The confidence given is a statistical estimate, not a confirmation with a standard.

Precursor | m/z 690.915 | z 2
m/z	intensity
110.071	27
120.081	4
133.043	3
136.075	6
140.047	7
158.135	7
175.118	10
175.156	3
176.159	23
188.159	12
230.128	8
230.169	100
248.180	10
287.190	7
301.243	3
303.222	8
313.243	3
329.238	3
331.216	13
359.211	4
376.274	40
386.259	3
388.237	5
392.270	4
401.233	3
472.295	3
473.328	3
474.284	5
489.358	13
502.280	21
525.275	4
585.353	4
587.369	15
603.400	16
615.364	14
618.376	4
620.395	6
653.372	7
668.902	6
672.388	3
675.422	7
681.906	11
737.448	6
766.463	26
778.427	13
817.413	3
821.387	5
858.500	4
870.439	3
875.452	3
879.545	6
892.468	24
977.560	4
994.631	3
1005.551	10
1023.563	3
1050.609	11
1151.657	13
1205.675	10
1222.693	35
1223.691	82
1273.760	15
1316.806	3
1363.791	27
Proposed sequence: [+229.1629]-TGNIYNLK[+229.1629] 0.99
Modified residues: a TMT 6/10/11-plex tag on the N-terminus and a TMT 6/10/11-plex tag on K8
Intensity explained: 47%
Backbone bonds with an ion: 7 of 7
Source protein: Peptidase M24 domain-containing protein (NEMVEDRAFT_v1g171629, A7SKM1)
Residues: 254-261
Neutral mass: 1379.815 Da
Residues whose order the peaks leave open: none
Annotated peaks: y1 376.274 | y2 489.358 | y3 603.400 | y4 766.463 | y5 879.545 | y7 1050.609 | b1 331.216 | b2 388.237 | b3 502.280 | b4 615.364 | b5 778.427 | b6 892.468 | b7 1005.551 | a1 303.222 | a3 474.284 | a4 587.369 | a7 977.560 | p-18(2+) 681.906 | Imm-Y 136.075 | intact tag 230.169

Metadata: The sample derives from Nematostella vectensis. Sample conditions: material: decellularized mesoglea (extracellular matrix). Enzyme used for proteolysis: trypsin. The spectra were recorded on Q Exactive.